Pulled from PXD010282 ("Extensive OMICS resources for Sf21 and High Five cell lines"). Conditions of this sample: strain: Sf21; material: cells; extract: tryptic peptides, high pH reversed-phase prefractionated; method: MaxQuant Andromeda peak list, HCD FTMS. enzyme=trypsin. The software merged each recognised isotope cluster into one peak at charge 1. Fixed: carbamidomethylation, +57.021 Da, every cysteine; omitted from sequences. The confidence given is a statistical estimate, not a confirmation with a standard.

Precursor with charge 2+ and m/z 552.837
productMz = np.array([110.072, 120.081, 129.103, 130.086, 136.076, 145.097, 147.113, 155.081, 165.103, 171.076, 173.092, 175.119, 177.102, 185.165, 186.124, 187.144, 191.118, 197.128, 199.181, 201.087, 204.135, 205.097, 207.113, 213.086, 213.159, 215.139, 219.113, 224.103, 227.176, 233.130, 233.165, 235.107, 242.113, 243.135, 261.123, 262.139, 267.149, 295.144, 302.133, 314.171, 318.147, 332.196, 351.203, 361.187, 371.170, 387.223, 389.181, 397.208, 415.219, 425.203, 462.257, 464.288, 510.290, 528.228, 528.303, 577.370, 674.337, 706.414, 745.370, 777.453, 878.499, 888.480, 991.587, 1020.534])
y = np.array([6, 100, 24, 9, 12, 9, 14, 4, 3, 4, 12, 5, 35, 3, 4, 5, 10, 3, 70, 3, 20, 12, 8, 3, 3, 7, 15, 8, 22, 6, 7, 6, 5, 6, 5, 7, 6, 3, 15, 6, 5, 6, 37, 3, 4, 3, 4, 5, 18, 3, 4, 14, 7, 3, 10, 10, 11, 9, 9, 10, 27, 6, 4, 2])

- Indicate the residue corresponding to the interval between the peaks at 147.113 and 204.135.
  The spacing of 57.022 matches glycine (G), whose residue mass is 57.021.

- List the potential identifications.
  - ILTAELLFGK (99%)

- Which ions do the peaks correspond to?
  120.081 (imm(F)), 129.103 (y1-H2O), 130.086 (y1-NH3), 145.097 (int. TA-CO), 147.113 (y1), 155.081 (int. TA-H2O), 173.092 (int. TA), 177.102 (int. FG-CO), 186.124 (y2-H2O), 187.144 (int. LT-CO), 197.128 (int. LT-H2O), 199.181 (a2), 201.087 (int. AE), 204.135 (y2), 205.097 (int. FG), 215.139 (int. LT), 227.176 (b2), 243.135 (int. EL), 302.133 (int. TAE), 314.171 (int. AEL), 351.203 (y3), 415.219 (int. LTAE), 464.288 (y4), 510.290 (b5-H2O), 528.303 (b5), 577.370 (y5), 706.414 (y6), 777.453 (y7), 878.499 (y8), 991.587 (y9)

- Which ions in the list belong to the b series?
  b2 and b5.